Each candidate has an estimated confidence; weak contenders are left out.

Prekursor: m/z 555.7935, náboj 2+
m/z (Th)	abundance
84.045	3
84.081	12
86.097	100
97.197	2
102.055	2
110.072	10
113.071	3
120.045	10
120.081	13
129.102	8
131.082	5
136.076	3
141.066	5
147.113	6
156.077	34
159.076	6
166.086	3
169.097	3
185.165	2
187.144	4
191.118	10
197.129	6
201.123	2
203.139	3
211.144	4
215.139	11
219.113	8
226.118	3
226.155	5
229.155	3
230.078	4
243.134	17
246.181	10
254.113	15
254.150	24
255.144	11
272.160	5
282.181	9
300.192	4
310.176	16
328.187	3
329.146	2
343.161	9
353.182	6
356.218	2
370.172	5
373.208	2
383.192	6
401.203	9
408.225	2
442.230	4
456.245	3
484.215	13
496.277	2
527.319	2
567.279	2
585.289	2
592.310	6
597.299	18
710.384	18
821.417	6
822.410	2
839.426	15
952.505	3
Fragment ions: 156.077 y1 +H, 255.144 y2 +V, 370.172 y3 +D, 484.215 y4 +N, 597.299 y5 +L, 710.384 y6 +I, 839.426 y7 +E, 952.505 y8 +I, 159.076 b2 +GT, 272.160 b3 +I, 401.203 b4 +E, 821.417 y7-H2O, 141.066 b2-H2O, 254.150 b3-H2O, 383.192 b4-H2O, 496.277 b5-H2O, 131.082 a2, 373.208 a4, 187.144 int(TI-CO), 197.129 int(TI-H2O), 215.139 int(TI), 230.078 int(ND), 243.134 int(IE), 329.146 int(NDV), 343.161 int(LND), 356.218 int(IEI), 442.230 int(LNDV), 456.245 int(ILND), 84.045 E-H2O immonium, 86.097 L/I immonium, 102.055 E immonium, 110.072 H immonium
Proposed peptide: GTIEILNDVH, 99%
Mods: none
Molecular formula: C48H79N13O17
Theoretical neutral mass: 1109.5717 Da
Precursor error: +0.7 ppm
Intensity explained: 67%
Bonds covered: 8 of 9
Protein's organism: Caenorhabditis elegans
Residues whose order the peaks leave open: G1-T2

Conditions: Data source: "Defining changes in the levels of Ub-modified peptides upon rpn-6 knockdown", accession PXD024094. The sample was sourced from Caenorhabditis elegans. The sample: material: whole worms; genotype: wild type; time: day 5 of adulthood; extract: diGly (K-ε-GG) peptide enrichment; treatment: vector RNAi (control). The protease used was trypsin. Measured on Q Exactive HF (HCD).